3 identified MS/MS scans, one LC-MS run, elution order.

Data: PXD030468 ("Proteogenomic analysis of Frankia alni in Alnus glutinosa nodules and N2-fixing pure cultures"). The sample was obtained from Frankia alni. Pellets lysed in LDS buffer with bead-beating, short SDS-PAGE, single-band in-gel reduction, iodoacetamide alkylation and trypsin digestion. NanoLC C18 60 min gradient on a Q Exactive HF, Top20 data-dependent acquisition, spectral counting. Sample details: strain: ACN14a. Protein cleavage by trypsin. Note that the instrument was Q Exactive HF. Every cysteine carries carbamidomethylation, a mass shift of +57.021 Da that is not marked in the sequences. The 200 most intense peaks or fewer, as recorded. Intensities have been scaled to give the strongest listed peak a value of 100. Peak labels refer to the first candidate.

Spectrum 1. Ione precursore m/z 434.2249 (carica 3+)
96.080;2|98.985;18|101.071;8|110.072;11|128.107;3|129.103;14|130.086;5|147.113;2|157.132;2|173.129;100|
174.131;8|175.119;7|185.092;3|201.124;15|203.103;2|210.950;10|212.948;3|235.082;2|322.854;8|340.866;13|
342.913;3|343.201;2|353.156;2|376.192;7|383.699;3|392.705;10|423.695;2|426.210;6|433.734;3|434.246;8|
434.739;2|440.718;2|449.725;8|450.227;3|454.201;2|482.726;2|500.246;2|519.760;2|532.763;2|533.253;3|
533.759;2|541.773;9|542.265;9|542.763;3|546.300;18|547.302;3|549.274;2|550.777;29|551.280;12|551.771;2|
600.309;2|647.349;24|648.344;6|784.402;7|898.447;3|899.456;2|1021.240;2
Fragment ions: 110.072 = imm. H | 173.129 = a2 | 174.131 = a2 13C | 175.119 = y1 | 185.092 = internal TT-H2O | 201.124 = b2 | 203.103 = internal TT | 353.156 = internal TNH | 376.192 = y3 | 383.699 = y7-H2O²⁺ | 392.705 = y7²⁺ | 440.718 = y8-H2O²⁺ | 449.725 = y8²⁺ | 450.227 = y8²⁺ 13C | 454.201 = internal TTNH | 500.246 = y9²⁺ | 541.773 = y10-H2O²⁺ | 542.265 = y10-NH3²⁺ | 542.763 = y10-NH3²⁺ 13C | 546.300 = y5 | 547.302 = y5 13C | 550.777 = y10²⁺ | 551.280 = y10²⁺ 13C | 600.309 = y11²⁺ | 647.349 = y6 | 784.402 = y7 | 898.447 = y8 | 899.456 = y8 13C
Peptide: TVTTNHTGISNR [very strong, 99%]
Mods: none

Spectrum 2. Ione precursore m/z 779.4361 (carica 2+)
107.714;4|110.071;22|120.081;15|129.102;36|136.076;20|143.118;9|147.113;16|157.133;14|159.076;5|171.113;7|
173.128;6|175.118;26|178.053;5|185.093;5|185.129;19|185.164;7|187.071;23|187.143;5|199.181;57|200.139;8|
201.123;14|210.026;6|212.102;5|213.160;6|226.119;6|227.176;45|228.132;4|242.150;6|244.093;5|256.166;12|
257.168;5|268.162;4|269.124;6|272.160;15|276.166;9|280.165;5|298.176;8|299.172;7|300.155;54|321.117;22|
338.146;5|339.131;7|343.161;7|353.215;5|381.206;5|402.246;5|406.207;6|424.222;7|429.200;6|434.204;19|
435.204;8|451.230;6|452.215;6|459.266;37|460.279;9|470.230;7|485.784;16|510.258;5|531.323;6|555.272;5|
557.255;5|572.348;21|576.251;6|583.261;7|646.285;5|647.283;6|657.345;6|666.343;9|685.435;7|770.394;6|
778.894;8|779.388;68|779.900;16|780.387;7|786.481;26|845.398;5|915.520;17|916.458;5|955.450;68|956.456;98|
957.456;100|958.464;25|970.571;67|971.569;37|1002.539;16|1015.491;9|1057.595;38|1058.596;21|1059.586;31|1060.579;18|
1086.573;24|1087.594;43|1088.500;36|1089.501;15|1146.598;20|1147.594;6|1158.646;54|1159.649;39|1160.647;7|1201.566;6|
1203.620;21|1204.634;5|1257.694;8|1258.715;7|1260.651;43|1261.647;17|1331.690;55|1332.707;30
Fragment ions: 175.118 = y1 | 199.181 = a2 | 227.176 = b2 | 228.132 = internal LGG | 242.150 = internal LAG | 299.172 = internal LAGG | 402.246 = y4 | 459.266 = y5 | 572.348 = y6 | 657.345 = y15-H2O²⁺ | 666.343 = y15²⁺ | 685.435 = y7 | 786.481 = y8 | 915.520 = y9 | 1002.539 = y10 | 1059.586 = y11 | 1146.598 = y12 | 1147.594 = y12 13C | 1203.620 = y13 | 1204.634 = y13 13C | 1260.651 = y14 | 1261.647 = y14 13C | 1331.690 = y15
Peptide: LLAGGSGSETLLGGAVR [very strong, 99%]
Mods: none

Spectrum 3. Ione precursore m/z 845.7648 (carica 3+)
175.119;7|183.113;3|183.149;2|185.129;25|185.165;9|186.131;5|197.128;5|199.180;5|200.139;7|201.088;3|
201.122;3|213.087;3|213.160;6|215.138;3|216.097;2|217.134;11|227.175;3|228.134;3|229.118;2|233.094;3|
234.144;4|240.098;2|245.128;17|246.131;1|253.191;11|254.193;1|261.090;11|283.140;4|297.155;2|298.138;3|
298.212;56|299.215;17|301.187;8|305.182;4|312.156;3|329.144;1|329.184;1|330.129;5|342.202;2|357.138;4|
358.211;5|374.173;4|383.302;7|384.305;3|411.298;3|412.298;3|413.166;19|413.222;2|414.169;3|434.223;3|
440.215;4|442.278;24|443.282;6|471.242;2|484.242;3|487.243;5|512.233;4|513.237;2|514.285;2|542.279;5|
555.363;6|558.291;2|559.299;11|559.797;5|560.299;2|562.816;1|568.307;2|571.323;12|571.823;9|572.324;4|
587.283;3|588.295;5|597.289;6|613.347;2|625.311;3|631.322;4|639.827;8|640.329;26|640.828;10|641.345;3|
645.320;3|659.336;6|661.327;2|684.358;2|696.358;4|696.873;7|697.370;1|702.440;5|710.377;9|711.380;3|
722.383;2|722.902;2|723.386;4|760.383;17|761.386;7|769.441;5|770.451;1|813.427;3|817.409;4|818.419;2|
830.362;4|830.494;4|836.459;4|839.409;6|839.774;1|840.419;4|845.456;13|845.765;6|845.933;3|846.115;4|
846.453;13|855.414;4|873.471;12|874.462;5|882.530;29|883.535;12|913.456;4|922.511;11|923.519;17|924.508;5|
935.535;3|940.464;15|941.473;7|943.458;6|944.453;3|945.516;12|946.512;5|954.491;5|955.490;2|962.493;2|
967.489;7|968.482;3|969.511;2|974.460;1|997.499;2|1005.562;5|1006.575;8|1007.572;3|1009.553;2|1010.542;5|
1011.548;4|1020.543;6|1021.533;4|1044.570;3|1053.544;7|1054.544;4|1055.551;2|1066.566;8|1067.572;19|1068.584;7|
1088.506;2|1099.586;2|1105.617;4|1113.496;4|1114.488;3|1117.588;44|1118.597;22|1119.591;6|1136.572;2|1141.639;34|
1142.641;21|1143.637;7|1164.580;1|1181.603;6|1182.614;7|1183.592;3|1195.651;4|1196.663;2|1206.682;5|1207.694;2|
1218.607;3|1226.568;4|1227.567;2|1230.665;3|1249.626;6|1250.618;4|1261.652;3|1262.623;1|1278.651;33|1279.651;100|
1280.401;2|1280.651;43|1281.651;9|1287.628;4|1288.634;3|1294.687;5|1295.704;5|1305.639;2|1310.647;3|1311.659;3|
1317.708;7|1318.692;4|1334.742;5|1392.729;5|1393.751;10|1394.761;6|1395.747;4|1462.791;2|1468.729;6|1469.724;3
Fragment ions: 185.165 = a2 | 213.160 = b2 | 234.144 = y2 | 305.182 = y3 | 342.202 = b3 | 434.223 = y4 | 471.242 = b4 | 514.285 = a5 | 542.279 = b5 | 597.289 = y5 | 710.377 = b7 | 711.380 = b7 13C | 839.409 = y7 | 839.774 = precursor-H2O³⁺ | 840.419 = y7 13C | 845.765 = precursor³⁺ | 913.456 = y16²⁺ | 940.464 = y8 | 941.473 = y8 13C | 954.491 = b9 | 955.490 = b9 13C | 997.499 = y18²⁺ | 1053.544 = y9 | 1054.544 = y9 13C | 1055.551 = y9 13C2 | 1067.572 = b10 | 1068.584 = b10 13C | 1164.580 = y10-NH3 | 1181.603 = y10 | 1182.614 = y10 13C | 1310.647 = y11 | 1311.659 = y11 13C | 1468.729 = y13 | 1469.724 = y13 13C
Peptide: LVEEAPAPFLSAEQLTELYEASK [strong, 90%]
Mods: none